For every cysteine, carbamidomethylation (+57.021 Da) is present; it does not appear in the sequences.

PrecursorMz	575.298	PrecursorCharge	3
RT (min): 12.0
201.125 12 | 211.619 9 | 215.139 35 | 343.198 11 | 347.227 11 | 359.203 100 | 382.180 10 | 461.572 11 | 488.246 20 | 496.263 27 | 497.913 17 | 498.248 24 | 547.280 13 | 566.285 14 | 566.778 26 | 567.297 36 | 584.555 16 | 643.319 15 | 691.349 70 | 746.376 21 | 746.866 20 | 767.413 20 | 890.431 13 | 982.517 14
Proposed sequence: TLQPSSQNTK[Lactyl]AHPSR
Confidence: fairly confident, 90%
Not ruled out: none in contention
Mods: lactylation on K10
Chemical formula: C71H118N24O26
Intensity explained: 65%
Bonds covered: 7 of 14
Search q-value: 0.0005
From protein: Chromatin assembly factor 1 subunit B (CHAF1B, Q13112)
Protein's organism: Homo sapiens
Labelled peaks: 215.139 is b2; 343.198 is b3; 359.203 is y3; 496.263 is y4; 547.280 is y9-NH3 2+; 567.297 is y5; 691.349 is y12 2+; 746.376 is y13-H2O 2+; 746.866 is y13-NH3 2+; 767.413 is y6; 982.517 is y8

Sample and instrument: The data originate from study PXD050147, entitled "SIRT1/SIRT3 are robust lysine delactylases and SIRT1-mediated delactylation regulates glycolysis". Origin (species): Homo sapiens. HepG2 cell lysates were digested in solution with trypsin. Peptides were enriched with pan anti-Kla or pan anti-Kac antibody beads in NETN buffer, eluted with 0.1% TFA, and analysed label-free on a Q Exactive HF. Experimental condition: strain: HepG2; material: cells; health: hepatoblastoma; genotype: SIRT1 knockout; extract: lysine lactylation peptide enrichment (pan anti-Kla). Enzyme: trypsin. MS/MS on Q Exactive HF, fragmentation by HCD.